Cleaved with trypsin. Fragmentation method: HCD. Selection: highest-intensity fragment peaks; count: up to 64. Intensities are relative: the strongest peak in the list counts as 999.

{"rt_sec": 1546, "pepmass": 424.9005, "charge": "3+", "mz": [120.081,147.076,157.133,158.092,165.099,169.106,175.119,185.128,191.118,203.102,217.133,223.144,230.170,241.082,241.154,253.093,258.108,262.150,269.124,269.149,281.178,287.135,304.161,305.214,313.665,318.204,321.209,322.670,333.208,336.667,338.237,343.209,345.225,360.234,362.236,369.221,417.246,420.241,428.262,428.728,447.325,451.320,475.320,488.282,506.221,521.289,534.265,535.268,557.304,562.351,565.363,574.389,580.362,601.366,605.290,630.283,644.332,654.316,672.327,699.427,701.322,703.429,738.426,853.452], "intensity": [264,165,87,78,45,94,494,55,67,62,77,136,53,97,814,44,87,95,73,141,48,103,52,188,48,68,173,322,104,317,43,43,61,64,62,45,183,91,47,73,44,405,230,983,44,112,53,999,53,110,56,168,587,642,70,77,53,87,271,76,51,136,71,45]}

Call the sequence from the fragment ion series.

Converting the precursor at m/z 424.9005 (3+) to neutral mass gives 1271.680 Da.

y fragments, read from the C-terminus, starting with one water and one proton (19.018):
y1 175.119: +156.101 = R
y2 304.161: +129.042 = E
y3 417.246: +113.085 = L/I
y4 488.282: +71.036 = A
y5 601.366: +113.084 = L/I
y6 738.426: +137.060 = H
y7 853.452: +115.026 = tentatively D
What is left from the last y ion to MH+: 419.23 = D with the terminal +304.21

b ladder, starting at 1.007 for a proton, read from the N-terminus:
b1 420.241: +419.234 = D with the terminal +304.21
b2 535.268: +115.027 = tentatively D
b3 672.327: +137.059 = H

Result: [TMTpro]-D(115.027 Da)HLALER, incomplete where a mass is shown. Leu and Ile weigh the same, so both are written L.

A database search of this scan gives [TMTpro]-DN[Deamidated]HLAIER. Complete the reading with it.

N[Deamidated] accounts for the 115.027 gap (calc. 115.027).
Whole peptide: calculated 1271.679 Da, measured 1271.680.

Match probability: 0.99
Fragment matches: 157.133 int LA-28, 158.092 y1-17, 175.119 y1, 185.128 int LA, 253.093 int N[Deamidated]H, 287.135 y2-17, 304.161 y2, 305.214 whole tag, 336.667 b3^2+, 417.246 y3, 420.241 b1, 428.728 b5^2+, 488.282 y4, 535.268 b2, 601.366 y5, 644.332 a3, 654.316 b3-18, 672.327 b3, 738.426 y6, 853.452 y7